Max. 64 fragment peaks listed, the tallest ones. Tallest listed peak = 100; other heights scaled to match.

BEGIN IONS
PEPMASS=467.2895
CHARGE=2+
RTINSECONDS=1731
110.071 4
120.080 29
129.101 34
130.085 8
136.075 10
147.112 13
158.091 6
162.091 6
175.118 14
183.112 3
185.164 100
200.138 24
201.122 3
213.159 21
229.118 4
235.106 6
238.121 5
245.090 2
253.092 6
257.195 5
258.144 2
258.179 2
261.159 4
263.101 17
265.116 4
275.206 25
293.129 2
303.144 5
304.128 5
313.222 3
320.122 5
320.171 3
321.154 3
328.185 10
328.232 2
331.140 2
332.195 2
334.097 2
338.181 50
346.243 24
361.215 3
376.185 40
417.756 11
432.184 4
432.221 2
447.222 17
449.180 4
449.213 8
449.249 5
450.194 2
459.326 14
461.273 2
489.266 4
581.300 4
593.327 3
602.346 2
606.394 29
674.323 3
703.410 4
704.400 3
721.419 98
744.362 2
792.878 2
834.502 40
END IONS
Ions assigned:
185.164	a2
721.419	y6
376.185	internal LDF
834.502	y7
129.101	y1-H2O
606.394	y5
120.080	imm(F)
275.206	y2
200.138	internal AK
346.243	y3
213.159	b2
263.101	internal DF
447.222	internal DFLA
459.326	y4
147.112	y1
417.756	y7++
328.185	b3
130.085	y1-NH3
235.106	internal DF-CO
257.195	y2-H2O
229.118	internal LD
261.159	internal FL
489.266	internal LDFL
703.410	y6-H2O
361.215	y6++
201.122	internal LD-CO
704.400	y6-NH3
313.222	internal LAK
258.179	y2-NH3
328.232	y3-H2O
332.195	internal FLA
Sequence: VLDFLAKK
ID confidence: 0.99
Lower-ranked matches: nothing close
Modifications: none | Molecular formula: C45H76N10O11 | Precursor mass error: -5.4 ppm | Intensity explained: 77% | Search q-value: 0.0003 | Taxon: Flavobacterium johnsoniae | Measured neutral mass: 932.564 Da

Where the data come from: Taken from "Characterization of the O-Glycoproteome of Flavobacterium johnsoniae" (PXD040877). The sample comes from Flavobacterium johnsoniae UW101. Sample details: strain: UW101; material: soluble fraction; extract: SDS-PAGE gel bands, trypsin digest. Digestion: trypsin. Instrument used: Orbitrap Fusion Lumos.